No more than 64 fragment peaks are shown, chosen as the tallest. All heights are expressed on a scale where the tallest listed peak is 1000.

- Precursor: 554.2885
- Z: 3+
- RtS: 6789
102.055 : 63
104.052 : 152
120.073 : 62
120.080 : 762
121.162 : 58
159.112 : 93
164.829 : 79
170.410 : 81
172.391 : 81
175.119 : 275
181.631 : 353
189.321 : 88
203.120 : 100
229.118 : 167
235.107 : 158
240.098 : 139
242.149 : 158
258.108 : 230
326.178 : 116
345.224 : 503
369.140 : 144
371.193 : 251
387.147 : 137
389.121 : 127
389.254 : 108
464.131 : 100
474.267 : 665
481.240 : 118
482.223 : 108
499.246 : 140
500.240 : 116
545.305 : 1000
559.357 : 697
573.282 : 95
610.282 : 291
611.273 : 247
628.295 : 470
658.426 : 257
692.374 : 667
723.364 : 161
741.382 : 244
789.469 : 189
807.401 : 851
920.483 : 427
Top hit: QLEQEILDFAEGLR (high, 99%)
Mods: none | Chemical formula: C73H117N19O25 | Monoisotopic mass: 1659.8468 Da | Precursor error: -1.9 ppm | Intensity explained: 70% | Bond coverage: 11 of 13 | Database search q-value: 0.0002 | Observed mass: 1659.844 Da | Order taken from the database: Q1-L2, G12-L13
Ions assigned:
| m/z | ion |
|---|---|
| 102.055 | E immonium |
| 120.080 | F immonium |
| 175.119 | y_1 |
| 229.118 | internal-LD |
| 240.098 | internal-EQ-18 |
| 242.149 | b_2 |
| 258.108 | internal-EQ |
| 345.224 | y_3 |
| 371.193 | b_3 |
| 474.267 | y_4 |
| 481.240 | b_4-18 |
| 482.223 | b_4-17 |
| 499.246 | b_4 |
| 545.305 | y_5 |
| 610.282 | b_5-18 |
| 611.273 | b_5-17 |
| 628.295 | b_5 |
| 692.374 | y_6 |
| 723.364 | b_6-18 |
| 741.382 | b_6 |
| 807.401 | y_7 |
| 920.483 | y_8 |

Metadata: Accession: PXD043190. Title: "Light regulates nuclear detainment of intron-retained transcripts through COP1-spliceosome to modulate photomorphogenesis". The biological material was derived from Arabidopsis thaliana. Sample details: genotype: DCS3 overexpression (HA tag); treatment: immunoprecipitation bait DCS3 (HA tag). The protease used was trypsin. Spectra were acquired by HCD fragmentation; the instrument was Orbitrap Fusion.